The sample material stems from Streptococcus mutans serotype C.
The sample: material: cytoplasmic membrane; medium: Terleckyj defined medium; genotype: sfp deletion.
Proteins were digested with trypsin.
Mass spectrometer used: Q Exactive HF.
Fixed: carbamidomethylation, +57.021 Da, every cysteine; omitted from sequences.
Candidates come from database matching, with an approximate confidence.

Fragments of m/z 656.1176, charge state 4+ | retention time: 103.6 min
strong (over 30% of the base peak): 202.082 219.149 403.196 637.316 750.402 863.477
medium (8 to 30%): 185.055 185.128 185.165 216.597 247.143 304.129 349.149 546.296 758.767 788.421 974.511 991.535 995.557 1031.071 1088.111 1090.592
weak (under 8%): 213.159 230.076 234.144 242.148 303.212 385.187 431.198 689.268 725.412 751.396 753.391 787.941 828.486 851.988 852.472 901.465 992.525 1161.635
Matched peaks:
* 234.144 = y2
* 637.316 = y6
* 750.402 = y7
* 863.477 = y8
* 991.535 = y9
* 1090.592 = y10
* 1161.635 = y11
* 787.941 = y15^2
* 851.988 = y16^2
* 995.557 = y19^2
* 1031.071 = y20^2
* 725.412 = y21^3
* 202.082 = b2
* 349.149 = b3
* 974.511 = y9-17
* 185.055 = b2-17
* 431.198 = b4-17
* 901.465 = b9-18
* 185.128 = internal LA
* 185.165 = internal VL-28
* 213.159 = internal VL
* 219.149 = internal FV-28
* 242.148 = internal QL
* 247.143 = internal FV
Plausible peptides:
1) SNFVLASSLKEVGKAVQLISTNTSK | confident
Modified residues: none; Chemical formula: C115H197N31O38; Mass error: -0.9 ppm; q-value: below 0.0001; Source protein: BMP family protein (lpp, Q4U3W7); Organism: Streptococcus mutans; Measured neutral mass: 2620.441 Da; Residues whose order the peaks leave open: S1-N2, S7-L9, E11-K14, S20-T23, S24-K25